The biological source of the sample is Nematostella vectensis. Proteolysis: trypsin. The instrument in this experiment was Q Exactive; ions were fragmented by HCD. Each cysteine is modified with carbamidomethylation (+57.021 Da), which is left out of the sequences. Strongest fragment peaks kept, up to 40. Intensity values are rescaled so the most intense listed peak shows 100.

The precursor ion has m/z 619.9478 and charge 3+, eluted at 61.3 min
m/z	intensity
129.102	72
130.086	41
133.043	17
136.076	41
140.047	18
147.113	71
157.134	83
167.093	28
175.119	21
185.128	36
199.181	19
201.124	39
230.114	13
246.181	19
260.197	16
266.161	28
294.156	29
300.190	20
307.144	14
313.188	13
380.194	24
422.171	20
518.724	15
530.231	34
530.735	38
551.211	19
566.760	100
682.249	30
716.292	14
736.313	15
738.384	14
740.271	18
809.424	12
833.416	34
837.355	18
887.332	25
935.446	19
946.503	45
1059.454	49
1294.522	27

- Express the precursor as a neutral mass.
  Result 1856.822 Da; calc: (m/z − 1.00728) × 3.

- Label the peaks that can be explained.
  - y1, 147.113
- y3, 422.171
- y4, 551.211
- y5, 682.249
- y10, 1294.522
- y11++, 716.292
- y13++, 837.355
- b2, 185.128
- b8, 935.446
- y1-H2O, 129.102
- y1-NH3, 130.086
- a2, 157.134
- internal IEH, 380.194
- imm C(cam), 133.043

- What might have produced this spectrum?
  #1 ALIEHPCNLQMECDK 0.99

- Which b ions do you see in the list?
  b2 and b8.

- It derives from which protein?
  Zinc finger protein 330 homolog (NEMVEDRAFT_v1g42858, A7T2Q2), residues 31 to 45 (other genes whose proteins hold it: 1).

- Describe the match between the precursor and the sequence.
  The error is -0.2 ppm, given a calculated m/z of 619.9479.

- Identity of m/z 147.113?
  What appears at m/z 147.113 is y1, namely the last residue (K), charge 1+.